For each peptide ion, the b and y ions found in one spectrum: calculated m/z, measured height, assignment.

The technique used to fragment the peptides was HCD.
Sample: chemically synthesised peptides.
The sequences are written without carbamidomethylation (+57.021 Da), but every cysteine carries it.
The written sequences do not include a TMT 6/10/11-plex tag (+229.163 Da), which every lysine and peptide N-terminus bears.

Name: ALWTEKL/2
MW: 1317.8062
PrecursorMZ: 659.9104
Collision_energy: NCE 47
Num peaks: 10
301.207 999 b1
414.291 599 b2
489.360 170 y2
600.371 180 b3
618.402 110 y3
701.418 90 b4
719.450 150 y4
830.461 70 b5
905.529 80 y5
1018.613 20 y6

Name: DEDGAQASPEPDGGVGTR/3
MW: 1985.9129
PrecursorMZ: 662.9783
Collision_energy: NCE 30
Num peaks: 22
175.119 40 y1
333.188 60 y3
345.197 20 b1
379.693 310 y8++
474.240 30 b2
489.278 20 y5
492.741 320 y10++
536.257 90 y11++
546.299 280 y6
589.267 120 b3
646.288 490 b4
661.326 60 y7
717.325 529 b5
758.379 889 y8
845.384 330 b6
887.422 90 y9
916.421 230 b7
984.474 999 y10
1003.453 340 b8
1071.506 150 y11
1142.544 70 y12
1229.548 40 b10

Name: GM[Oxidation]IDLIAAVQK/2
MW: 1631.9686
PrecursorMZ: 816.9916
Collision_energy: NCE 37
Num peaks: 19
287.192 310 b1
376.276 930 y1
434.227 172 b2
486.326 103 y7++
504.334 896 y2
547.311 103 b3
603.403 413 y3
662.338 379 b4
674.440 620 y4
745.477 999 y5
775.422 276 b5
858.561 448 y6
888.506 172 b6
959.543 207 b7
971.645 551 y7
1030.580 207 b8
1086.672 241 y8
1129.649 103 b9
1199.756 69 y9

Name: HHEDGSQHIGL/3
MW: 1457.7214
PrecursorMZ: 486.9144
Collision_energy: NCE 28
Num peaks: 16
132.102 40 y1
189.123 70 y2
252.648 60 b2++
302.207 120 y3
317.169 160 b3++
367.229 140 b1
374.682 110 b4++
439.266 40 y4
446.709 20 b6++
504.288 60 b2
510.738 340 b7++
546.757 50 y10++
579.268 999 b8++
711.378 50 y7
826.405 80 y8
955.448 30 y9

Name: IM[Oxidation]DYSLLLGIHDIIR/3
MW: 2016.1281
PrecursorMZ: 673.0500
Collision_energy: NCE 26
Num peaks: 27
175.119 90 y1
327.190 240 y5++
343.254 40 b1
383.732 100 y6++
401.287 80 y3
412.243 400 y7++
468.785 330 y8++
516.314 170 y4
525.327 90 y9++
605.317 110 b3
653.373 470 y5
706.917 50 y12++
751.418 80 b11++
766.457 140 y6
768.380 50 b4
808.931 80 b12++
823.478 999 y7
855.412 290 b5
865.473 80 b13++
922.016 50 b14++
936.562 509 y8
968.496 649 b6
1049.647 150 y9
1081.580 420 b7
1194.664 110 b8
1251.686 100 b9
1364.770 60 b10

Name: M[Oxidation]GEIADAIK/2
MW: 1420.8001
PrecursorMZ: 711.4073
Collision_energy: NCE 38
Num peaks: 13
376.276 999 y1
377.206 110 b1
434.227 20 b2
489.360 220 y2
560.397 809 y3
563.270 90 b3
675.424 150 y4
746.461 160 y5
859.545 90 y6
862.418 50 b6
933.455 20 b7
988.588 20 y7
1045.609 120 y8

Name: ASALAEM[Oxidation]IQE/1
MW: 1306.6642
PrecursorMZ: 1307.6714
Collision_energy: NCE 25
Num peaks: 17
276.119 30 y2
301.207 120 b1
388.239 120 b2
389.203 30 y3
459.276 300 b3
536.238 30 y4
572.361 739 b4
643.398 789 b5
665.281 10 y5
736.318 20 y6
772.440 999 b6
849.402 40 y7
919.476 709 b7
920.439 30 y8
1007.471 60 y9
1032.560 809 b8
1160.618 559 b9

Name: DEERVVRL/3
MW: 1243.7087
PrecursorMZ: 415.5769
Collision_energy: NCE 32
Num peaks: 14
132.102 70 y1
288.203 50 y2
321.724 110 y5++
345.197 190 b1
380.195 110 b4++
386.245 999 y6++
387.271 70 y3
429.730 50 b5++
450.767 140 y7++
474.240 899 b2
479.264 80 b6++
486.340 150 y4
557.314 20 b7++
603.282 90 b3

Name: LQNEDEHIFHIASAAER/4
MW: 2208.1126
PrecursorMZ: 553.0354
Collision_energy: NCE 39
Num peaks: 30
175.119 280 y1
267.138 10 y5++
304.162 30 y2
343.254 210 b1
375.199 110 y3
417.891 10 y11+++
427.728 40 y8++
446.236 160 y4
471.313 230 b2
498.251 30 b10+++
501.262 10 y9++
533.268 699 y5
548.267 919 b7++
585.356 170 b3
604.305 999 y6
604.809 300 b8++
626.333 20 y11++
678.343 180 b9++
714.398 50 b4
717.389 180 y7
746.873 50 b10++
748.368 20 y13++
829.425 230 b5
854.448 80 y8
958.468 320 b6
1001.516 100 y9
1095.527 70 b7
1114.600 20 y10
1208.611 40 b8
1355.679 30 b9